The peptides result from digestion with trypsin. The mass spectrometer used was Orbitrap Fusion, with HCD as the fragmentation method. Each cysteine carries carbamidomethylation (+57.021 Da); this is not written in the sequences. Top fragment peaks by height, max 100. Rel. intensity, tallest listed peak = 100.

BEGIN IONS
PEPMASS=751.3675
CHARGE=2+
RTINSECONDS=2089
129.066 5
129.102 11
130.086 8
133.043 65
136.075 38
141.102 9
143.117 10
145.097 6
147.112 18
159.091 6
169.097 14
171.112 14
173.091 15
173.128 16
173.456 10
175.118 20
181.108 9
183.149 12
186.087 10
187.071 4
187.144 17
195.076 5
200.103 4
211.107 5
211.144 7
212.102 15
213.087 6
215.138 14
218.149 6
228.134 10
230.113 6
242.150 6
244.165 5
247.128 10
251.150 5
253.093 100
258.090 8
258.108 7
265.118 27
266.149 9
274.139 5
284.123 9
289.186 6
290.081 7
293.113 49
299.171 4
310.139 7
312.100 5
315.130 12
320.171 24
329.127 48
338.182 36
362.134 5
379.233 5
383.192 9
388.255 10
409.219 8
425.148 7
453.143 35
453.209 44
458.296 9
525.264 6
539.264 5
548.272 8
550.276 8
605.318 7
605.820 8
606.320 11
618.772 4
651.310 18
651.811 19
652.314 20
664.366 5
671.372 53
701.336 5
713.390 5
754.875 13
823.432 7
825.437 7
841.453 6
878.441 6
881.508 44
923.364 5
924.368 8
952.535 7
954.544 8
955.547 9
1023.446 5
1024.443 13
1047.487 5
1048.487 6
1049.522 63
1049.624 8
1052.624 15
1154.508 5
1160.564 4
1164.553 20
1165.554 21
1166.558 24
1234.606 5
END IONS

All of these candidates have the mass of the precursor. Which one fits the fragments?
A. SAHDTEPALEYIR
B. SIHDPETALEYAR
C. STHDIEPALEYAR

B (SIHDPETALEYAR). Matched ions (b and y): 1 for A, 9 for B and 2 for C.

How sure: almost certain, 99%
Marked peaks: {"imm Y": 136.075, "a2": 173.128, "y1": 175.118, "b3-H2O": 320.171, "b3": 338.182, "y3": 409.219, "b4": 453.209, "y9 2+": 525.264, "y11 2+": 651.310, "y11 2+ isotope": 651.811, "y11 2+ 2nd isotope": 652.314, "y7": 823.432, "y9": 1049.522, "y10": 1164.553, "y10 isotope": 1165.554, "y10 2nd isotope": 1166.558}